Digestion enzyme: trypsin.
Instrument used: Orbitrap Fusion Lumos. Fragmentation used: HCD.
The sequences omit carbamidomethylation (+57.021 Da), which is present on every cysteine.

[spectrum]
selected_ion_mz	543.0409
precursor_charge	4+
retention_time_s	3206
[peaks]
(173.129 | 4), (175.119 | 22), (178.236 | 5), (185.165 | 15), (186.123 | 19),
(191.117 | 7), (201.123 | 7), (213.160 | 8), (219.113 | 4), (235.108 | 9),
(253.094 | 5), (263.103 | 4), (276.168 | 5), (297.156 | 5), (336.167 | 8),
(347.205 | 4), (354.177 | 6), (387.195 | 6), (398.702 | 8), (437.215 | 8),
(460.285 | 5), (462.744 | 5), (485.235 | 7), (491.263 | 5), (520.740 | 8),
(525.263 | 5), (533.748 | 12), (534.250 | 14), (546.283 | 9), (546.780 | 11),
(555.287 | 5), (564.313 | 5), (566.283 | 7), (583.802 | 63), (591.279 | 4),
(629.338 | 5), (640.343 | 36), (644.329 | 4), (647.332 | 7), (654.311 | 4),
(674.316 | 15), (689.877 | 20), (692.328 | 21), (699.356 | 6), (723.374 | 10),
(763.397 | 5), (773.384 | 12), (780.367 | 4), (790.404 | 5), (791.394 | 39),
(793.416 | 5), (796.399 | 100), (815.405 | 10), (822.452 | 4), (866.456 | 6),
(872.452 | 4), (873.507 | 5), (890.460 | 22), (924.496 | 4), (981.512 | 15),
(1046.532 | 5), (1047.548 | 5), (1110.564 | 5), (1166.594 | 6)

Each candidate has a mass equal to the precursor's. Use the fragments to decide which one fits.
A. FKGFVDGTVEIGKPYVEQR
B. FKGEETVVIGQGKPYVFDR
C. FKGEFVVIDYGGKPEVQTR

FKGEETVVIGQGKPYVFDR, labeled B. Matches (b and y ions) = 4 for A, 20 for B and 2 for C.

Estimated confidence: high
Peak annotations:
796.399: y6
583.802: y10²⁺
791.394: b7
640.343: y11²⁺
175.119: y1
890.460: b8
692.328: b6
689.877: y12²⁺
186.123: int(KG)
674.316: b6-H2O
981.512: y8
185.165: int(VI-CO)
773.384: b7-H2O
546.780: y9-NH3²⁺
235.108: int(FD-CO)
546.283: y9-H2O²⁺
437.215: y3
213.160: int(VI)
398.702: y6²⁺
201.123: int(TV)
387.195: b7-H2O²⁺
1166.594: y10
699.356: y5
276.168: b2
462.744: y7²⁺
491.263: y8²⁺
763.397: a7
555.287: y9²⁺
219.113: y3²⁺
173.129: int(TV-CO)
591.279: b5
263.103: int(FD)
924.496: y7
872.452: b8-H2O